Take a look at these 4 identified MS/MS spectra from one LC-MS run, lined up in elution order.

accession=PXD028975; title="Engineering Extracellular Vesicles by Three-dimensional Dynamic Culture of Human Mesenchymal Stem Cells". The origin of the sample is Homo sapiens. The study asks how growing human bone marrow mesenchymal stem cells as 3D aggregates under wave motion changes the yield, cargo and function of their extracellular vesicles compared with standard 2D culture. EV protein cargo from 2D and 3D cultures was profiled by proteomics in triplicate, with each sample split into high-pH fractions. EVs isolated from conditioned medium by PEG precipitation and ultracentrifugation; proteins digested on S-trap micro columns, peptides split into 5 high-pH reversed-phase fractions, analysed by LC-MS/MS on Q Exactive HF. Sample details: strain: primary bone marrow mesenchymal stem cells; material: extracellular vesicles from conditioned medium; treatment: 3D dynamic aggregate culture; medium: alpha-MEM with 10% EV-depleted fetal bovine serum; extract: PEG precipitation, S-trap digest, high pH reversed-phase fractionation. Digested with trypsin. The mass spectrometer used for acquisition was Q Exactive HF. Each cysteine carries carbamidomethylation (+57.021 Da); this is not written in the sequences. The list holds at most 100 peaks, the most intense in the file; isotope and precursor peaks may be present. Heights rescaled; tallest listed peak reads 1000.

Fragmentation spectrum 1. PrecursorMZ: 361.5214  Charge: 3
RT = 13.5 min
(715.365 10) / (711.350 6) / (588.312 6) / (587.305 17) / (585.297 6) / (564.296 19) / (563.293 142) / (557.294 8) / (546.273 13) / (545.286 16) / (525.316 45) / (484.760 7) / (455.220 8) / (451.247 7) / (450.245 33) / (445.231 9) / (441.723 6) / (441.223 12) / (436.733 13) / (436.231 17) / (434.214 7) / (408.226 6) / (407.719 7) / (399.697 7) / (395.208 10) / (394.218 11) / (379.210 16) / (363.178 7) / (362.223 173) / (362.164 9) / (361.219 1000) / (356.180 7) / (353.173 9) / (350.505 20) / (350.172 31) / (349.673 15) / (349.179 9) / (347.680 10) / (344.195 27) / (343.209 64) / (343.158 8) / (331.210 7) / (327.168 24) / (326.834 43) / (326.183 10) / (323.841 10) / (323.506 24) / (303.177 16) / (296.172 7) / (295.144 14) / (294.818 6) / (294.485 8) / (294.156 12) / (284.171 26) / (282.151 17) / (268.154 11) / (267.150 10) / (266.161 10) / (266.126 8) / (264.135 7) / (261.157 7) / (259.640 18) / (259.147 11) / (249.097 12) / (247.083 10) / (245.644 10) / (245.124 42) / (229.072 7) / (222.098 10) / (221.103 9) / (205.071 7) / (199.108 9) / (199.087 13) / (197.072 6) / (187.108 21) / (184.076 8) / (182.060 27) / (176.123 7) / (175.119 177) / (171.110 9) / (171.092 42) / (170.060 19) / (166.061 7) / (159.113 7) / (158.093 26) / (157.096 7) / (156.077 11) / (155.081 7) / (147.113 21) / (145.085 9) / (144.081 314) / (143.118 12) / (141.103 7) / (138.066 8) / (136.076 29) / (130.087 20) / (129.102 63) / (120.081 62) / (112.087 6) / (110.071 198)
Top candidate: NPGVQHFQR
Reliability: high
Modifications: none
Intensity explained: 20%
Protein's organism: Homo sapiens
Stretches of unproven order: none
Peak assignments:
m/z 110.071: Imm-H
m/z 112.087: Imm-R-NH3
m/z 120.081: Imm-F
m/z 158.093: y1-NH3+
m/z 175.119: y1+
m/z 176.123: y1+ 13C
m/z 294.156: y4++
m/z 303.177: y2+
m/z 323.506: y8+++
m/z 323.841: y8+++ 13C
m/z 349.673: y5-NH3++
m/z 407.719: y6++
m/z 436.231: y7++
m/z 436.733: y7++ 13C
m/z 450.245: y3+
m/z 451.247: y3+ 13C
m/z 484.760: y8++
m/z 587.305: y4+
m/z 588.312: y4+ 13C
m/z 715.365: y5+

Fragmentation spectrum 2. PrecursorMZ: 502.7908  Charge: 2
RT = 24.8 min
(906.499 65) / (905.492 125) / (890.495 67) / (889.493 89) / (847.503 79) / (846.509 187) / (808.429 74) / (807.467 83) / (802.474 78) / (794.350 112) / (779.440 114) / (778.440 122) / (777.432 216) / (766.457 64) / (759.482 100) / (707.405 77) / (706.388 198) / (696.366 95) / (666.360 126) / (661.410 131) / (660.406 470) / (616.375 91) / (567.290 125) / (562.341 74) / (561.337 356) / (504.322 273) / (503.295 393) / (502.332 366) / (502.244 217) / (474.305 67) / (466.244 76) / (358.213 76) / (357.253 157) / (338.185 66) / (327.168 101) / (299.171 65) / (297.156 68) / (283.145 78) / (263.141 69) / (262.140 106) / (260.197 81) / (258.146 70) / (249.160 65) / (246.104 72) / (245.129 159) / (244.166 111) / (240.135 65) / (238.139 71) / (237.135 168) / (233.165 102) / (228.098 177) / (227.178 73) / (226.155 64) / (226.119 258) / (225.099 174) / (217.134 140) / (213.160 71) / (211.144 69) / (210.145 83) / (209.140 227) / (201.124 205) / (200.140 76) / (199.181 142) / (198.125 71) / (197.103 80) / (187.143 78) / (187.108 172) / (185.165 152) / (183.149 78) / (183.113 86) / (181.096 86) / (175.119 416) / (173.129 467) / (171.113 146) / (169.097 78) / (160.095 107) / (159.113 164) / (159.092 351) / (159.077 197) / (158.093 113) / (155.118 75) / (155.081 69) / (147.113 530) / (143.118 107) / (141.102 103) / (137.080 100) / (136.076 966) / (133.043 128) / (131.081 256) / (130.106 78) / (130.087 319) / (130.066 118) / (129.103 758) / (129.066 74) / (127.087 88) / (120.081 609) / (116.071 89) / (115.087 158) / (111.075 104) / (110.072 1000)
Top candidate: SASVVSVISR
Reliability: high
Modifications: none
Intensity explained: 17%
Protein's organism: Homo sapiens
Stretches of unproven order: S1-A2, V7-S9
Peak assignments:
m/z 131.081: a2+
m/z 158.093: y1-NH3+
m/z 159.077: b2+
m/z 175.119: y1+
m/z 228.098: b3-H2O+
m/z 245.129: y2-NH3+
m/z 327.168: b4-H2O+
m/z 358.213: y3-NH3+
m/z 474.305: y4+
m/z 561.337: y5+
m/z 562.341: y5+ 13C
m/z 660.406: y6+
m/z 661.410: y6+ 13C
m/z 759.482: y7+
m/z 846.509: y8+

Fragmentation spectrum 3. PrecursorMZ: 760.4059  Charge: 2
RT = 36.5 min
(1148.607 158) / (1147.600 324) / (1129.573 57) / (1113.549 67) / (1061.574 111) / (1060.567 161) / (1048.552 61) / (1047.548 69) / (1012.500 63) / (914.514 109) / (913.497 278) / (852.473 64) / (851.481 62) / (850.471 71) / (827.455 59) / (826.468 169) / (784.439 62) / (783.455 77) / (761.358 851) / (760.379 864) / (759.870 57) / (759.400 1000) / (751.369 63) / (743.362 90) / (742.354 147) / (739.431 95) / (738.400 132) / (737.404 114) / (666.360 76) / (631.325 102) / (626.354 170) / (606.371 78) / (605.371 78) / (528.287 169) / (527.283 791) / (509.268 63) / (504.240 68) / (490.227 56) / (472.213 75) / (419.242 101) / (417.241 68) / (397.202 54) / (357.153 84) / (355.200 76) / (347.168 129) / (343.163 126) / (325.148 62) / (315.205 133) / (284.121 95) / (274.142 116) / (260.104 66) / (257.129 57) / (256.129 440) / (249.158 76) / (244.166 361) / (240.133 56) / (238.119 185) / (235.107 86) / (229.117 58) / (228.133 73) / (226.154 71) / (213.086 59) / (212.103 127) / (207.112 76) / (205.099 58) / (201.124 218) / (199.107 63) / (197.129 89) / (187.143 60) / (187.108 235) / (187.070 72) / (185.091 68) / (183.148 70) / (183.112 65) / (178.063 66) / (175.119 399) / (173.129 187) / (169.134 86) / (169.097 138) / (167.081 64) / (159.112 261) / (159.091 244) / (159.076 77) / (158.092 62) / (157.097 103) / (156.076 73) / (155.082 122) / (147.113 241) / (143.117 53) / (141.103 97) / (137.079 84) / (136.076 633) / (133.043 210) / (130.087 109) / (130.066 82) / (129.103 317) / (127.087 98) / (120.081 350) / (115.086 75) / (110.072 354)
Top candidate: VSSVSFSSIVPDAPK
Reliability: high
Modifications: none
Intensity explained: 34%
Protein's organism: Homo sapiens
Stretches of unproven order: V1-S2, P11-D12
Peak assignments:
m/z 120.081: Imm-F
m/z 129.103: y1-H2O+
m/z 130.087: y1-NH3+
m/z 147.113: y1+
m/z 159.112: a2+
m/z 169.097: b2-H2O+
m/z 187.108: b2+
m/z 226.154: y2-H2O+
m/z 244.166: y2+
m/z 256.129: b3-H2O+
m/z 274.142: b3+
m/z 315.205: y3+
m/z 355.200: b4-H2O+
m/z 509.268: y5-H2O+
m/z 527.283: y5+
m/z 528.287: y5+ 13C
m/z 626.354: y6+
m/z 739.431: y7+
m/z 826.468: y8+
m/z 913.497: y9+
m/z 1060.567: y10+
m/z 1061.574: y10+ 13C
m/z 1147.600: y11+
m/z 1148.607: y11+ 13C

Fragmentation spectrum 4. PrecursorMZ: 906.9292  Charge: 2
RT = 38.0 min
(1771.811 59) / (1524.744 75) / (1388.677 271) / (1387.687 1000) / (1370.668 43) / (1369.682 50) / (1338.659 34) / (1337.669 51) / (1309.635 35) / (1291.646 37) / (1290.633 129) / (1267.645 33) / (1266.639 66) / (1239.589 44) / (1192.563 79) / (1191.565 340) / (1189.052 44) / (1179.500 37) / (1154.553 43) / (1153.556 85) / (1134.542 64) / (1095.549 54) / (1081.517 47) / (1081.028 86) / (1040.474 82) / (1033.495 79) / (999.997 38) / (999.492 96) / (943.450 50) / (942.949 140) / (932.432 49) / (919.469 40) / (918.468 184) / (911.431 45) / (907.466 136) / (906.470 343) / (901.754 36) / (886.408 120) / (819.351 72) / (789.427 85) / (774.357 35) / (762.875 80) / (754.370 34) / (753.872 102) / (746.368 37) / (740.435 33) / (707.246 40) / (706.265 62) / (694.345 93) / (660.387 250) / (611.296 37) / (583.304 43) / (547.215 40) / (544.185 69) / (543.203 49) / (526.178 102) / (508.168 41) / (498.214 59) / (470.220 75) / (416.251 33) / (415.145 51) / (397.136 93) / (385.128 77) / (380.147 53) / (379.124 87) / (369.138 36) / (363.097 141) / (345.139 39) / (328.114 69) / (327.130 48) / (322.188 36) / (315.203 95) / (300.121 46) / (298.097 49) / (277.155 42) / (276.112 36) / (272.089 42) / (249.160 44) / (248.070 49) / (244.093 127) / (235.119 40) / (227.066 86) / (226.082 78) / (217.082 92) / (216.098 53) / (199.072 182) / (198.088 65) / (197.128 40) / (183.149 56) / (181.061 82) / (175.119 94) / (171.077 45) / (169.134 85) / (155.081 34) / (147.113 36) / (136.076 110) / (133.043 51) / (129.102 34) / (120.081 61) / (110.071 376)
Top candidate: SCDLALLETYCATPAK
Reliability: fairly high
Modifications: only the fixed ones
Intensity explained: 11%
Protein's organism: Homo sapiens
Stretches of unproven order: S1-C2, T9-A12, P14-A15
Peak assignments:
m/z 129.102: y1-H2O+
m/z 133.043: Imm-C(cam)
m/z 136.076: Imm-Y
m/z 147.113: y1+
m/z 248.070: b2+
m/z 315.203: y3+
m/z 363.097: b3+
m/z 416.251: y4+
m/z 547.215: b5+
m/z 911.431: y8+
m/z 1040.474: y9+
m/z 1153.556: y10+
m/z 1154.553: y10+ 13C
m/z 1266.639: y11+
m/z 1267.645: y11+ 13C
m/z 1337.669: y12+